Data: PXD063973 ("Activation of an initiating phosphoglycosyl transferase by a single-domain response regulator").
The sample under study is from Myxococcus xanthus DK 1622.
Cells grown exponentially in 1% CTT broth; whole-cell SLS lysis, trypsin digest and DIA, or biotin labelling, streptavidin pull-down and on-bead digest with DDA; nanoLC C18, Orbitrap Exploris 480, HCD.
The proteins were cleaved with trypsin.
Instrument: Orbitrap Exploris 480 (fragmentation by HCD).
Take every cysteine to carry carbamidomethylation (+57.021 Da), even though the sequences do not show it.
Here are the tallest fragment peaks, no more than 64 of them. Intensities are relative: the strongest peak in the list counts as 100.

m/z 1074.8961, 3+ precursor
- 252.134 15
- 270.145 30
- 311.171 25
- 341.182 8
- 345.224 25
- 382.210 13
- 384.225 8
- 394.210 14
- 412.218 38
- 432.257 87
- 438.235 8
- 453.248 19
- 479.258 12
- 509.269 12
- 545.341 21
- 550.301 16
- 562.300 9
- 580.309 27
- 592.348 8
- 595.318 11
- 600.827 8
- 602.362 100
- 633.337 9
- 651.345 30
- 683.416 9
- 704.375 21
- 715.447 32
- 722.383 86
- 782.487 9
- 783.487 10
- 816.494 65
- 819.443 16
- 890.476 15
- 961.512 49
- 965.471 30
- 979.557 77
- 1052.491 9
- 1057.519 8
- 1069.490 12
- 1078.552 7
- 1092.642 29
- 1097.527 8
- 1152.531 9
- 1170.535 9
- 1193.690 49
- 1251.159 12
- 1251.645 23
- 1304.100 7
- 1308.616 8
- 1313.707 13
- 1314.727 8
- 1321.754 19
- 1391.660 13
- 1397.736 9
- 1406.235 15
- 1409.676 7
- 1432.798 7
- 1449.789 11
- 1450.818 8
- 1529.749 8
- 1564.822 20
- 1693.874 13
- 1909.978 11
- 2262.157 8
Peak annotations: 252.134 (internal PAT-H2O) | 270.145 (internal PAT) | 311.171 (b4) | 341.182 (internal APAT) | 345.224 (y3) | 384.225 (a5) | 394.210 (b5-H2O) | 412.218 (b5) | 432.257 (y4) | 438.235 (internal PATPA) | 479.258 (internal PAAAPA) | 509.269 (b6) | 545.341 (y5) | 562.300 (b7-H2O) | 580.309 (b7) | 602.362 (y6) | 633.337 (b8-H2O) | 651.345 (b8) | 704.375 (b9-H2O) | 715.447 (y7) | 722.383 (b9) | 816.494 (y8) | 819.443 (b10) | 890.476 (b11) | 961.512 (b12) | 979.557 (y9) | 1092.642 (y10) | 1193.690 (y11) | 1251.159 (y24++) | 1313.707 (b16) | 1321.754 (y12) | 1406.235 (y28++) | 1564.822 (y14) | 1693.874 (y15) | 2262.157 (y21)
ID: AAPATPAAAPAAPAALSEEDQQTLYTLGLSIGR (prob. 0.99)
Chemical formula: C141H228N38O48 | From protein: Peptidyl-prolyl cis-trans isomerase (MXAN_3584, Q1D6E9) | Location: 38-70 | Order not fixed by the main ion series: A1-A4, P13-L16, S17-E18, D20-Q21, I31-R33